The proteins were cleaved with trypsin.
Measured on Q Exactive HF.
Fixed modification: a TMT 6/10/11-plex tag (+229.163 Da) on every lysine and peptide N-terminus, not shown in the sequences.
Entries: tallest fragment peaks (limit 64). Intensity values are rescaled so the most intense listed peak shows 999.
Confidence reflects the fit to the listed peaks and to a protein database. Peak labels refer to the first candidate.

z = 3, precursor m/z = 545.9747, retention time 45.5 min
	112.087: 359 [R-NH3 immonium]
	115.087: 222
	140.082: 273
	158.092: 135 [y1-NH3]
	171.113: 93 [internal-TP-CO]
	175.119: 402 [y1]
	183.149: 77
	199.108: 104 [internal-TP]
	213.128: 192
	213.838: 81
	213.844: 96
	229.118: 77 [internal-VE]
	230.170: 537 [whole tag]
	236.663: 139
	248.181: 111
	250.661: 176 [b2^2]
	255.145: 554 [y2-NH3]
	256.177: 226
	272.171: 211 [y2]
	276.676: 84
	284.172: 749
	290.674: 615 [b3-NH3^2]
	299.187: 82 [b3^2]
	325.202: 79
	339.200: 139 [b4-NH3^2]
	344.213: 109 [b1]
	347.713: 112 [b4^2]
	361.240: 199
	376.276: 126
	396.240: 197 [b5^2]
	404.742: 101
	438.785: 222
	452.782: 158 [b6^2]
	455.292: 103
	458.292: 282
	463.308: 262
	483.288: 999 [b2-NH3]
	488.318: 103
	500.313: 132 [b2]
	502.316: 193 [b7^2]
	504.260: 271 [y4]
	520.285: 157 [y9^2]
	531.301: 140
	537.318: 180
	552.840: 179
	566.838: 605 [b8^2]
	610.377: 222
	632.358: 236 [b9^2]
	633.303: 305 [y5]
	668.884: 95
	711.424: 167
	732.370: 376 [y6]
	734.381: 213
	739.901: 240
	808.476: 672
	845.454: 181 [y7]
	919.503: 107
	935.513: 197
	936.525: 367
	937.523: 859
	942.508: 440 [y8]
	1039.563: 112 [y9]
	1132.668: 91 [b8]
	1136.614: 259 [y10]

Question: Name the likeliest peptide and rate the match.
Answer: NRPPPLVEMTPR - 99%